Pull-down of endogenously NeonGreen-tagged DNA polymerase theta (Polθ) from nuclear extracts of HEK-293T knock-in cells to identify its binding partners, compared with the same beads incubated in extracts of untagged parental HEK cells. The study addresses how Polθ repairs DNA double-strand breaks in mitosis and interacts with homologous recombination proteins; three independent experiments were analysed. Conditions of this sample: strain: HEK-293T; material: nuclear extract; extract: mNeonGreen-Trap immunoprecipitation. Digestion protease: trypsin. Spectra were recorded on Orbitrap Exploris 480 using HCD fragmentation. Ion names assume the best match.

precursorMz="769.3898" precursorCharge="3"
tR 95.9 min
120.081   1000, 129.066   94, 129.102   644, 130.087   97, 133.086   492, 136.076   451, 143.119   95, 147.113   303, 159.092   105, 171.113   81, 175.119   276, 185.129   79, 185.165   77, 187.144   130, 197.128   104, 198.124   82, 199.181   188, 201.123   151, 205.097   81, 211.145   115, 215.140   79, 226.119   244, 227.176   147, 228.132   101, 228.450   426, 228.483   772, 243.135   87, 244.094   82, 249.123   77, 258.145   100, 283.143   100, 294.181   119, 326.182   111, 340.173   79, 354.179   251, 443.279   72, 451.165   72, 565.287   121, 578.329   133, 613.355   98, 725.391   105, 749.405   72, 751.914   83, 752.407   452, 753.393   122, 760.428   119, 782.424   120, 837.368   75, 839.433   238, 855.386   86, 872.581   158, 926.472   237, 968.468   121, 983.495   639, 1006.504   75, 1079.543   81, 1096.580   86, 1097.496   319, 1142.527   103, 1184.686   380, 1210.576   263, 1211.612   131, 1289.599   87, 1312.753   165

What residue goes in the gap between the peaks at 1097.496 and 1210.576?
Taking the difference yields 113.080, in agreement with leucine or isoleucine (L/I), residue mass 113.084.

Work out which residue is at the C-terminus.
K, that is, lysine.

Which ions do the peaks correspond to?
147.11 y1, 294.18 y2, 197.13 y3 2+, 578.33 y5, 725.39 y6, 782.42 y7, 926.47 y9, 983.50 y10, 1096.58 y11, 205.10 b2, 451.17 b4, 1097.50 b9, 1210.58 b10, 129.10 y1-H2O, 130.09 y1-NH3, 1079.54 y11-NH3, 837.37 b7-H2O, 258.15 int. IGS, 120.08 immonium F

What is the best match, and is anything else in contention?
{"FGMDFKEIELIGSGGFGQVFK": "secure"}